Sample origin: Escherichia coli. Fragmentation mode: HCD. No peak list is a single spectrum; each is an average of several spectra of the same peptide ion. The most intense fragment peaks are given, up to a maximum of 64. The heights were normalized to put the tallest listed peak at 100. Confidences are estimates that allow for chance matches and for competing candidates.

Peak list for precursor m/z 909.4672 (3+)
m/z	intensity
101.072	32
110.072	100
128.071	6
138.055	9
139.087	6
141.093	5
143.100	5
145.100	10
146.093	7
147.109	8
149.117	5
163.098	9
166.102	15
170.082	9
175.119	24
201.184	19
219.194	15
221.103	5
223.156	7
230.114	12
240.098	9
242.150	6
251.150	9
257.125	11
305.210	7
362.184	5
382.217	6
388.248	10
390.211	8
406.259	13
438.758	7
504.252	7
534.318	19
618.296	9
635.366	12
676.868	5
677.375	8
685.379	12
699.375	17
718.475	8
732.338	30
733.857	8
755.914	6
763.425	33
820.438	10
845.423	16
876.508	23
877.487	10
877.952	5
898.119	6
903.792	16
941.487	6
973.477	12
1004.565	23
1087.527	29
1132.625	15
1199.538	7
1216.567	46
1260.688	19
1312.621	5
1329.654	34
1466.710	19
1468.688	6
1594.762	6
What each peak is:
mz,ion
101.072,Imm-Q
110.072,Imm-H
175.119,y1
223.156,int. HL-CO
230.114,int. QT
242.150,int. QL
251.150,int. HL
257.125,int. QQ
305.210,intact tag
390.211,y3
406.259,b1
504.252,y4
534.318,b2
618.296,y5
635.366,b3
699.375,b9++
732.338,y6
733.857,y12++
755.914,b10++
763.425,b4
820.438,b11++
845.423,y7
876.508,b5
903.792,precursor-NH3+++
941.487,b13++
973.477,y8
1004.565,b6
1087.527,y9
1132.625,b7
1199.538,y10-NH3
1216.567,y10
1260.688,b8
1312.621,y11-NH3
1329.654,y11
1466.710,y12
1594.762,y13
Suggested sequence: (itraq8)-TQTQLQQQHLENQINNNSQR - very high
PTMs: an iTRAQ 8-plex tag on the N-terminus; Calculated mass: 2725.3799 Da; Backbone bonds with an ion: 18 of 19; Protein: Uncharacterized protein YhhA (yhhA, P0ADX7); Stretches of unproven order: S18-Q19